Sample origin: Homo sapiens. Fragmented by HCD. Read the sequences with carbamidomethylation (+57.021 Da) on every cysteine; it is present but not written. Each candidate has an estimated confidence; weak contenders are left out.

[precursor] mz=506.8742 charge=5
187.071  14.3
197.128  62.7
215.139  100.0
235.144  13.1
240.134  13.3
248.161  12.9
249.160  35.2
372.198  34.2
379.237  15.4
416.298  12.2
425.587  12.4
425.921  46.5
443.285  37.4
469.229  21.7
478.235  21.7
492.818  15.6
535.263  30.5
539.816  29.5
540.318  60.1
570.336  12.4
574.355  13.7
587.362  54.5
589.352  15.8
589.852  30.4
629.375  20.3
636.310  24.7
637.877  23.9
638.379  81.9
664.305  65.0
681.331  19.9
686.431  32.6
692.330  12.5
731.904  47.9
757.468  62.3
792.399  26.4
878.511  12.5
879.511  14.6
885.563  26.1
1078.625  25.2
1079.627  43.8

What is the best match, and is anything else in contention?
RNTYEKYLGEEYVKAVGNLRK - confident, 99%

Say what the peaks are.
187.07 = int GE, 372.20 = b3, 379.24 = y7 2+, 416.30 = y3, 443.29 = y8 2+, 469.23 = b7-H2O 2+, 478.24 = b7 2+, 492.82 = y9 2+, 535.26 = b4, 570.34 = y5-NH3, 574.36 = y10 2+, 587.36 = y5, 636.31 = a5, 664.31 = b5, 686.43 = y6, 692.33 = b11 2+, 731.90 = y13 2+, 757.47 = y7, 792.40 = b6, 885.56 = y8